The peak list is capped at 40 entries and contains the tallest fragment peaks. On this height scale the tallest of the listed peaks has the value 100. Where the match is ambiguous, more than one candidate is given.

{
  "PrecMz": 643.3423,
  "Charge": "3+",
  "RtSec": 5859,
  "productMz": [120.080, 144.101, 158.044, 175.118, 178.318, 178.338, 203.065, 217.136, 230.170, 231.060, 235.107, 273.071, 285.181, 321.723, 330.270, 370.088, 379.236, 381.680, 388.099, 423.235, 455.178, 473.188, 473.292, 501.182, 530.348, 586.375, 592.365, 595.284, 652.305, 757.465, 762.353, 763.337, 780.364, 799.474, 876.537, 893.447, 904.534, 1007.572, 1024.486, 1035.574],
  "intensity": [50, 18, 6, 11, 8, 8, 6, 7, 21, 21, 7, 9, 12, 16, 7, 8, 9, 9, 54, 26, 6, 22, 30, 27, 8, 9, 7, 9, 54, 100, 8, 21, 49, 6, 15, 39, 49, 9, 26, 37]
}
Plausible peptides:
#1 (tmt)-VIK(lac)DFMIQGGDFTR, more likely than not
Fragment ions:
175.118	y1
423.235	y3
595.284	y5
652.305	y6
780.364	y7
893.447	y8
1024.486	y9
321.723	b3++
757.465	b4
379.236	b4++
904.534	b5
1035.574	b6
762.353	y7-H2O
763.337	y7-NH3
381.680	y7-H2O++
876.537	a5
120.080	imm. F
230.170	intact tag

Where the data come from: The sample was sourced from Homo sapiens. Experimental condition: material: cultured cells. Protease used: trypsin. The spectra come from Orbitrap Fusion Lumos, and fragmentation was by HCD.